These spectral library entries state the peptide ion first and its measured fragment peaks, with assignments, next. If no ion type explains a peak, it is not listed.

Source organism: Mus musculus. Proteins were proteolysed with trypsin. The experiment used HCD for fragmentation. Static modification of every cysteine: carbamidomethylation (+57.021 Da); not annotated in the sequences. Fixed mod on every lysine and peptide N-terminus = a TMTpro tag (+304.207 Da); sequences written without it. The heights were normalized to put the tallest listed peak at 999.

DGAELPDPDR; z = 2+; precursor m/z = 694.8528
158.092 21 y1-NH3
175.119 316 y1
213.087 25 PD internal
273.119 14 y2-NH3
369.187 14 y3-H2O
370.172 65 y3-NH3
387.198 999 y3
420.241 95 b1
477.263 13 b2
485.199 10 y4-NH3
520.305 12 a3
548.300 39 b3
582.251 21 y5-NH3
599.277 23 y5
649.347 17 a4
677.342 171 b4
685.847 17 parent-H2O 2+
712.361 71 y6
762.432 24 a5
790.426 188 b5
969.462 148 y9
984.494 11 b7-H2O
1002.505 661 b7
1214.586 51 b9
Posterior probability: 0.99

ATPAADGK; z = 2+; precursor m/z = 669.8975
305.214 382 intact tag
348.256 167 a1
376.251 538 b1
451.320 286 y1
477.299 607 b2
508.342 717 y2
623.370 161 y3
660.891 328 parent-H2O 2+
661.381 220 parent-NH3 2+
694.406 152 y4
831.453 512 b6
862.495 999 y6
963.543 388 y7
Posterior probability: 0.99

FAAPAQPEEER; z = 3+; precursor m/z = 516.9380
175.119 134 y1
297.156 208 PAQ internal
304.161 145 y2
305.214 100 intact tag
330.153 159 y5 2+
433.204 79 y3
452.285 98 b1
523.321 312 b2
562.246 94 y4
594.358 995 b3
659.299 999 y5
762.448 169 b5
770.331 95 y6-NH3
787.358 121 y6
858.393 141 y7
955.447 90 y8
Posterior probability: 0.99